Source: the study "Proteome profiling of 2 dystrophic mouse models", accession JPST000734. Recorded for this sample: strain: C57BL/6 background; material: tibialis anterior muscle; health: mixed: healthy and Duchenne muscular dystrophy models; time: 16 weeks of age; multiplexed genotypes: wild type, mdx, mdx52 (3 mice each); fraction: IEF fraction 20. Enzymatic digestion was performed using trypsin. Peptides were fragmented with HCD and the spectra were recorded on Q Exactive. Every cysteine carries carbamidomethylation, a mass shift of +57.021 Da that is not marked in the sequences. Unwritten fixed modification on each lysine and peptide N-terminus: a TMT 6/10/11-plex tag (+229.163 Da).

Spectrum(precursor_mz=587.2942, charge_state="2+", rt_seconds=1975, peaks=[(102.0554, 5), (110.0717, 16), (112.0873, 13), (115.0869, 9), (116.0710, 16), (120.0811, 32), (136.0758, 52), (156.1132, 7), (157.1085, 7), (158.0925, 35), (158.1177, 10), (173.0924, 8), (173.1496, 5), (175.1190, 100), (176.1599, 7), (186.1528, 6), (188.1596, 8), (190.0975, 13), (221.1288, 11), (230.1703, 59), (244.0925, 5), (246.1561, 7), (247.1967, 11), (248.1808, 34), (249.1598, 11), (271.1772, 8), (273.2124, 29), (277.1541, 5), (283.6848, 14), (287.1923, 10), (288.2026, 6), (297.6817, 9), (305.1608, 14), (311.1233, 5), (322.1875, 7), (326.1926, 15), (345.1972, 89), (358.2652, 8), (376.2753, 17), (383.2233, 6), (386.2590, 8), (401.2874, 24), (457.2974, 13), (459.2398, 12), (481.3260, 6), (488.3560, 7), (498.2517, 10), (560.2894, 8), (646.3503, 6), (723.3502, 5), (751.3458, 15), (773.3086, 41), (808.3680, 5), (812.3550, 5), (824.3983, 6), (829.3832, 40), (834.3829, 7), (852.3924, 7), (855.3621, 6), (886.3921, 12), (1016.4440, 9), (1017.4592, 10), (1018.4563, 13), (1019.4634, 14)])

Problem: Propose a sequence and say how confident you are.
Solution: N(deam)NEYTFR 0.90

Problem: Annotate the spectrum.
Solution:
102.0554  Imm-E
112.0873  Imm-R-NH3
120.0811  Imm-F
136.0758  Imm-Y
157.1085  y(1)-H2O+
158.0925  y(1)-NH3+
175.1190  y(1)+
230.1703  intact tag
244.0925  NE internal
305.1608  y(2)-NH3+
322.1875  y(2)+
345.1972  b(1)+
459.2398  b(2)+
560.2894  a(3)+
723.3502  a(4)+
751.3458  b(4)+
812.3550  y(6)-NH3+
824.3983  a(5)+
829.3832  y(6)+
834.3829  b(5)-H2O+
852.3924  b(5)+

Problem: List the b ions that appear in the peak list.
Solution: b1, b2, b4 and b5.

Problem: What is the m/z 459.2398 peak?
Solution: m/z: 459.2398 | Ion: b(2)+ | Description: the first 2 residues (NN), charge 1+

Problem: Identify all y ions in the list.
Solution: y1, y2 and y6.

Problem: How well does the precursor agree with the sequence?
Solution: The deviation from the calculated m/z of 587.2905 is +6.3 ppm.